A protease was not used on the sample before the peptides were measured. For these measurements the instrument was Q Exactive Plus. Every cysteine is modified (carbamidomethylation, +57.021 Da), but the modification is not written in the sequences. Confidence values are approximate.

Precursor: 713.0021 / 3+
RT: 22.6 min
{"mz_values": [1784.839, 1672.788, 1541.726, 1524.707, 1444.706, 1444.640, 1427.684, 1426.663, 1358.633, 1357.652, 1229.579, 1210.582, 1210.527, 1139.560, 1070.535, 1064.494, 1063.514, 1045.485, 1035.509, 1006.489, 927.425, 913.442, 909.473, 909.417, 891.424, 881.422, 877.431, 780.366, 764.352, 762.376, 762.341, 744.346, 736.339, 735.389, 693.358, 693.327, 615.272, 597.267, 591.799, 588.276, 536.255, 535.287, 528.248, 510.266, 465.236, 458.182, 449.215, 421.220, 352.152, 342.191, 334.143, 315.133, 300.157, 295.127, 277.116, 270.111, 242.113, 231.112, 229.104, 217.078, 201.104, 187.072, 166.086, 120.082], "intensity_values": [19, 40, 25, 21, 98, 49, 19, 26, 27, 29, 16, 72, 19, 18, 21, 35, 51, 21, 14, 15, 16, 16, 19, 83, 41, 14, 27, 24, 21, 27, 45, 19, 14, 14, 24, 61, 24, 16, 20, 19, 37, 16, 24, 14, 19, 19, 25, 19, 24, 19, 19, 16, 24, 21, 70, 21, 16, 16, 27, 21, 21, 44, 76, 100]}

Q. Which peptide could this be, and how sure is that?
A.
- DTASTGKTFPGFFSPMLGEF | firm, 99%

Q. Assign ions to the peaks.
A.
Imm-F	120.082
y1	166.086
int. GE	187.072
b2	217.078
b3-H2O	270.111
y2-H2O	277.116
y2	295.127
int. LGE	300.157
y3-H2O	334.143
y3	352.152
b5-H2O	458.182
y4	465.236
int. PMLGE	528.248
int. PGFFS	536.255
b12-NH3 2+	597.267
y6	693.327
b8-H2O	744.346
y7-H2O	762.341
b8	762.376
y7	780.366
b9-H2O	891.424
b9	909.417
b18-NH3 2+	913.442
y8	927.425
b10	1006.489
a11	1035.509
b11-H2O	1045.485
b11	1063.514
b12	1210.582
b13	1357.652
b14-H2O	1426.663
b15-NH3	1524.707
b15	1541.726
b16	1672.788

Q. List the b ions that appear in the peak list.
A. b2, b8, b9, b10, b11, b12, b13, b15 and b16.

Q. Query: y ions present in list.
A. y1, y2, y3, y4, y6, y7 and y8.